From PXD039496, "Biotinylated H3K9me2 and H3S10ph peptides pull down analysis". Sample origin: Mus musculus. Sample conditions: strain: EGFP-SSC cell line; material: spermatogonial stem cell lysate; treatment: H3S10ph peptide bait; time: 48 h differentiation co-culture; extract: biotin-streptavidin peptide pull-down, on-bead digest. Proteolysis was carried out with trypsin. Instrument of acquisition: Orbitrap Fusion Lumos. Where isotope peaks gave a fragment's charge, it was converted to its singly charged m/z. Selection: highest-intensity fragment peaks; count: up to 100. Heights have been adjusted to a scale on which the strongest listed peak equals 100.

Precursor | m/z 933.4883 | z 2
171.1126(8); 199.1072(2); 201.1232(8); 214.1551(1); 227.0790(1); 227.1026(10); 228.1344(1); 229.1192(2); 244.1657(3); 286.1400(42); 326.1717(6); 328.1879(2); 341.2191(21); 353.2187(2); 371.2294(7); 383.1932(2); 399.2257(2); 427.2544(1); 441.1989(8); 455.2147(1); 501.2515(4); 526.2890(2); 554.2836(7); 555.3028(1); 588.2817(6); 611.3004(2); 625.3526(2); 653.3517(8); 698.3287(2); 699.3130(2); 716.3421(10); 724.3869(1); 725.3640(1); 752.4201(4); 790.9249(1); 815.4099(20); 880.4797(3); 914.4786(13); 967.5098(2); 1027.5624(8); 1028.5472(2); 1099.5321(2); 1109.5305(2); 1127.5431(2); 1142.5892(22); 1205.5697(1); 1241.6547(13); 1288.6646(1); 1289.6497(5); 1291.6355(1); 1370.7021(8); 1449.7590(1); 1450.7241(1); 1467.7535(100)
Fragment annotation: 244.1657 y2 +PK | 341.2191 y3 +P | 501.2515 y4 +C(cam) | 588.2817 y5 +S | 716.3421 y6 +Q | 815.4099 y7 +V | 914.4786 y8 +V | 1027.5624 y9 +L | 1142.5892 y10 +D | 1241.6547 y11 +V | 1370.7021 y12 +E | 1467.7535 y13 +P | 790.9249 y14^2 +I | 171.1126 b2 +GL | 286.1400 b3 +D | 399.2257 b4 +I | 724.3869 b7 +PEV | 698.3287 y6-18 | 699.3130 y6-17 | 1450.7241 y13-17 | 371.2294 a4 | 199.1072 PE-28 internal | 201.1232 LD-28 internal | 227.1026 PE internal | 228.1344 VQ internal | 229.1192 LD internal | 326.1717 DIP internal | 328.1879 VDL internal | 427.2544 VDLV internal | 441.1989 PEVD internal | 455.2147 DIPE internal | 554.2836 PEVDL internal | 653.3517 PEVDLV internal
Suggested sequence: GLDIPEVDLVVQSC(cam)PPK (prob. 99%)
PTMs: carbamidomethylation on C14; Error: +0.9 ppm; Source protein: Nucleolar RNA helicase 2 (Ddx21, Q9JIK5); Location: 572-588; Protein's organism: Mus musculus; Precursor neutral mass: 1864.962 Da; Order not fixed by the main ion series: G1-L2, P16-K17